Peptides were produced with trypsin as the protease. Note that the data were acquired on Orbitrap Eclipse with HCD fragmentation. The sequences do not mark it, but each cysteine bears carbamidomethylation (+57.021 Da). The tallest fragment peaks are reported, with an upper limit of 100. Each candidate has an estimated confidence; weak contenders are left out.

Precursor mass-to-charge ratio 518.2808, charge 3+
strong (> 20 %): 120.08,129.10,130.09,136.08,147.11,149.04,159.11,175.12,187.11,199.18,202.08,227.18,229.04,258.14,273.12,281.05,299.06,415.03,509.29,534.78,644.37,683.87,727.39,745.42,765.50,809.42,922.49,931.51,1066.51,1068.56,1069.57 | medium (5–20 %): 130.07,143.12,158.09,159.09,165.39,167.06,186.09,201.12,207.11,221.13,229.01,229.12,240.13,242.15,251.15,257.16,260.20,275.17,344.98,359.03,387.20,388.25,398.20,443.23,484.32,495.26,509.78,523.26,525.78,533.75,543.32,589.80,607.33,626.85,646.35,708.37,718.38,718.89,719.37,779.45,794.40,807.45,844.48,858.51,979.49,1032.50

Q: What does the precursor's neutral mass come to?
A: 1551.821 Da, the result of (m/z minus 1.00728) times 3.

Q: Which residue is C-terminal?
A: Lysine, K.

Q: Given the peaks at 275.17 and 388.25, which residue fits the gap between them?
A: The observed gap, 113.08, agrees with the residue mass of leucine or isoleucine (L/I), 113.08.

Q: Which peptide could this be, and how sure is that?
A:
1. VSNALHSVEVELQK (0.99)

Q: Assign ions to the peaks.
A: 129.10 [y1-H2O+], 130.09 [y1-NH3+], 147.11 [y1+], 159.11 [a2+], 187.11 [b2+], 257.16 [y2-H2O+], 258.14 [y2-NH3+], 273.12 [internal-SNA], 275.17 [y2+], 388.25 [y3+], 525.78 [y9-H2O++], 534.78 [y9++], 626.85 [y11++], 683.87 [y12++], 718.38 [y13-H2O++], 718.89 [y13-NH3++], 727.39 [y13++], 745.42 [y6+], 844.48 [y7+], 931.51 [y8+], 1068.56 [y9+]